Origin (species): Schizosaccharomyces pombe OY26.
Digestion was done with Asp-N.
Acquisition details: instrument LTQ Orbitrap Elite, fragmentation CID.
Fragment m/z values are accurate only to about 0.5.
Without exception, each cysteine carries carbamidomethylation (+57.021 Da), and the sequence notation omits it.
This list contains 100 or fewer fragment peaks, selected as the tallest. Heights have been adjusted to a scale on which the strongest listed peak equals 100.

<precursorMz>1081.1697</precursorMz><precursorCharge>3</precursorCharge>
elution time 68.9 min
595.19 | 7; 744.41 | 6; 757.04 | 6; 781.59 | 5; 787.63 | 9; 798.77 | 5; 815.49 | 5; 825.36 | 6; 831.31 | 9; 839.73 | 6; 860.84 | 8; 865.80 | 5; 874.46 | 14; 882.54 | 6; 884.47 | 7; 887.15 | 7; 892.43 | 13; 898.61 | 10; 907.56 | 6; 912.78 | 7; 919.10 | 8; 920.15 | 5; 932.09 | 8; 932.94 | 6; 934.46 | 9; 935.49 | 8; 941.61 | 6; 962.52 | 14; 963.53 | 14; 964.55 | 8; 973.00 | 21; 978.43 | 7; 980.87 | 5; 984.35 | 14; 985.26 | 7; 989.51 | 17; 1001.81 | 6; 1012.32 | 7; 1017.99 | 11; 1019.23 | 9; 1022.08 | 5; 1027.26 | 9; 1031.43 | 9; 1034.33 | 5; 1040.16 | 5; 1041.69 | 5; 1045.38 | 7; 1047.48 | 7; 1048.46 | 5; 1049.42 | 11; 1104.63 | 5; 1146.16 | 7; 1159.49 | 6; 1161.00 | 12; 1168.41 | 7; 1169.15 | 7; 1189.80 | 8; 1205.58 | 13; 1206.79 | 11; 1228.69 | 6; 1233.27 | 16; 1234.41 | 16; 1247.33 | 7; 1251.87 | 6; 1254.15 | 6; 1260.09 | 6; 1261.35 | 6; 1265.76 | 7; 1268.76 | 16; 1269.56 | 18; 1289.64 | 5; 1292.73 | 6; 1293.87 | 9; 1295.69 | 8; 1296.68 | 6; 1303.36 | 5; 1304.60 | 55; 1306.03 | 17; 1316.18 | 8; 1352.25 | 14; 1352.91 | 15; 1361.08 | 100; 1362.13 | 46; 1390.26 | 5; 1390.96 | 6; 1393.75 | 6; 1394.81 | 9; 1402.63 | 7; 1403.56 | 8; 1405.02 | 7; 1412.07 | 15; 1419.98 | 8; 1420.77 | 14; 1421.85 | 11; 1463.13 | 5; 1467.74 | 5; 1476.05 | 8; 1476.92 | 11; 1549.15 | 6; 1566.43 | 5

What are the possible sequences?
DMAAQARAFNESQKQATETKEEAAITEESG (0.99)

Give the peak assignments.
1361.08 = b25²⁺, 1304.60 = b24²⁺, 989.51 = b18²⁺, 1233.27 = b22²⁺, 1268.76 = b23²⁺, 874.46 = b16²⁺, 984.35 = b27³⁺, 1420.77 = b13, 962.52 = b9, 1205.58 = b11, 1421.85 = b13+i, 1476.05 = b27²⁺, 1292.73 = b12, 1393.75 = y13, 744.41 = b7, 815.49 = b8, 1040.16 = b19²⁺

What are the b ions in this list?
b7, b8, b9, b11, b12, b13, b16, b18, b19, b22, b23, b24, b25 and b27.

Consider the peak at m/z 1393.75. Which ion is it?
m/z 1393.75 is identified as y13, representing the last 13 residues (ETKEEAAITEESG), charge 1+.

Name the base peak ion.
At m/z 1361.08 the ion is b25²⁺, which denotes the first 25 residues (DMAAQARAFNESQKQATETKEEAAI), charge 2+.

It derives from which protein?
Nascent polypeptide-associated complex subunit alpha (egd2, P87147), residues 80 to 109.